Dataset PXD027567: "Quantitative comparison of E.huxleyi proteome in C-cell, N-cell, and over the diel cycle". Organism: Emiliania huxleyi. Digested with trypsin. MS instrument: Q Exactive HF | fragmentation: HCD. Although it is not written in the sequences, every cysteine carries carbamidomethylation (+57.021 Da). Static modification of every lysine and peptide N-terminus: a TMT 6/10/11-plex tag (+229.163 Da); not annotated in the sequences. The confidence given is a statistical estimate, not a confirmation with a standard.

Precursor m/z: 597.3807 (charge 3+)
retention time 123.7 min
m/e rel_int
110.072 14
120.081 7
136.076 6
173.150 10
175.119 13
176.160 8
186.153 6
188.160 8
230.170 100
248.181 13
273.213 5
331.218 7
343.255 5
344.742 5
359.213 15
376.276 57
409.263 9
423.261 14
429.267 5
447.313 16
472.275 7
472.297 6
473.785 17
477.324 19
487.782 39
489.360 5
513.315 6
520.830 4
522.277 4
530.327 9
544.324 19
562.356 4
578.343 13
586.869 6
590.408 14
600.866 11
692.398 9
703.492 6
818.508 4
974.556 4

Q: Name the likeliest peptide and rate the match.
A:
* EKEELLLTK - 99%

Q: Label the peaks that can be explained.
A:
230.170  tag ion
376.276  y1+
487.782  b4++
544.324  b5++
477.324  y2+
359.213  b1+
423.261  b3++
590.408  y3+
600.866  b6++
331.218  a1+
703.492  y4+
974.556  b4+

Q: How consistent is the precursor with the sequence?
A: Theory gives m/z 597.3796; the error is then +1.9 ppm.

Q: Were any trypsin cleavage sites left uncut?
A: The number of missed sites is 1: after K2.

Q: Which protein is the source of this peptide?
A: Ubiquinol-cytochrome C reductase complex 14kD subunit (EHUX00137_LOCUS40745, R1DLK4), residues 115 to 123.

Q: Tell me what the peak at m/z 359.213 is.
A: Identity of m/z 359.213: b1+ - the first residue (E), charge 1+.